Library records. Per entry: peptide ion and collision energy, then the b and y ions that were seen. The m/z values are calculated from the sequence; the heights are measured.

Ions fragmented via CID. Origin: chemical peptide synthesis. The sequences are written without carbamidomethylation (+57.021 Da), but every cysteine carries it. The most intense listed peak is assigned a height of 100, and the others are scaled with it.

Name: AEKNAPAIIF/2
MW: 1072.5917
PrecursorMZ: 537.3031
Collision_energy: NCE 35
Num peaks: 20
166.086 7 y1
201.087 3 b2
279.170 33 y2
329.182 2 b3
392.254 11 y3
398.222 18 b8 2+
437.263 4 y8 2+
443.225 1 b4
454.764 100 b9 2+
463.292 10 y4
501.785 1 y9 2+
514.262 21 b5
560.344 18 y5
611.315 2 b6
631.381 1 y6
682.352 32 b7
745.424 2 y7
795.436 77 b8
873.519 7 y8
908.520 17 b9

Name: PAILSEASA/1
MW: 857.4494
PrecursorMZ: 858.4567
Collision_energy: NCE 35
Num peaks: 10
282.181 9 b3
395.265 20 b4
464.199 7 y5
482.297 15 b5
577.283 12 y6
611.340 37 b6
682.377 100 b7
690.367 10 y7
761.404 2 y8
769.409 71 b8

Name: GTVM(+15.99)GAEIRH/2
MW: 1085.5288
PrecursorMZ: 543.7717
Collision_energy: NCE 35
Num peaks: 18
156.077 6 y1
258.145 6 b3
312.178 30 y2
313.174 9 y5 2+
405.180 12 b4
415.203 76 y7 2+
425.262 39 y3
462.202 9 b5
464.737 64 y8 2+
466.237 64 b9 2+
515.261 24 y9 2+
554.305 42 y4
625.342 12 y5
662.281 6 b7
682.363 100 y6
775.365 9 b8
829.398 36 y7
931.467 67 b9

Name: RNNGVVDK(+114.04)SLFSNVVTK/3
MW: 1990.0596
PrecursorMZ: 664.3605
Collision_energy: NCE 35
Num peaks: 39
221.611 1 b4 2+
223.652 1 y4 2+
248.160 6 y2
271.151 4 b2
320.680 2 b6 2+
347.229 9 y3
385.194 5 b3
397.724 2 y7 2+
442.216 6 b4
446.297 6 y4
454.266 3 y8 2+
497.782 4 y9 2+
499.262 8 b8 2+
541.284 56 b5
542.778 20 b9 2+
560.340 14 y5
599.320 26 b10 2+
618.851 36 y10 2+
640.353 71 b6
647.372 55 y6
672.855 4 b11 2+
676.364 9 y11 2+
716.371 10 b12 2+
725.899 8 y12 2+
755.379 38 b7
773.392 14 b13 2+
775.433 3 y13 2+
794.441 100 y7
803.944 9 y14 2+
822.926 16 b14 2+
860.965 5 y15 2+
872.460 25 b15 2+
907.525 30 y8
917.987 2 y16 2+
922.984 7 b16 2+
994.557 32 y9
997.517 5 b8
1084.549 3 b9
1351.722 1 y11